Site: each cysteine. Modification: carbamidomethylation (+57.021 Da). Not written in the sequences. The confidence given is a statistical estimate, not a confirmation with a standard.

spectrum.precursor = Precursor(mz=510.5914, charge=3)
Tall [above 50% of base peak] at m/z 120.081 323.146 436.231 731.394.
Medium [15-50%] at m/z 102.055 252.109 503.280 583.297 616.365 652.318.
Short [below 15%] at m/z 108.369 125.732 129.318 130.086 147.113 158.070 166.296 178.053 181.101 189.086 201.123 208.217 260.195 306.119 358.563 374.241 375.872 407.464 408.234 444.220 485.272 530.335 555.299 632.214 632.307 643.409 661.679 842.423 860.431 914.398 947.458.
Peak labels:
| m/z | ion |
|---|---|
| 102.06 | imm E |
| 120.08 | imm F |
| 130.09 | y1-NH3 |
| 147.11 | y1 |
| 252.11 | b2 |
| 260.20 | y2 |
| 306.12 | b3-NH3 |
| 323.15 | b3 |
| 374.24 | y3 |
| 408.23 | a4 |
| 436.23 | b4 |
| 485.27 | y4-H2O |
| 503.28 | y4 |
| 555.30 | a5 |
| 583.30 | b5 |
| 616.37 | y5 |
| 652.32 | b6-H2O |
| 731.39 | y6 |
| 842.42 | y7-H2O |
| 860.43 | y7 |
| 914.40 | b8 |
| 947.46 | y8 |
Proposed peptide: NHAIFSEDLENLK
Confidence: confident, 99%
Modifications: none; Molecular formula: C67H104N18O23; Calculated mass: 1528.7522 Da; Explained intensity: 85%; Cleavages seen: 11 of 12; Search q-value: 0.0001; Species: Homo sapiens; Stretches of unproven order: N1-H2

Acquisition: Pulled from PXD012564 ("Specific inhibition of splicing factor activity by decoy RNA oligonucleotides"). Taxonomy: Homo sapiens. Experimental condition: strain: HEK293; material: nuclear extract; extract: biotinylated RNA oligonucleotide pull-down. Proteolytic enzyme: trypsin. Run on Q Exactive. The software merged each recognised isotope cluster into one peak at charge 1.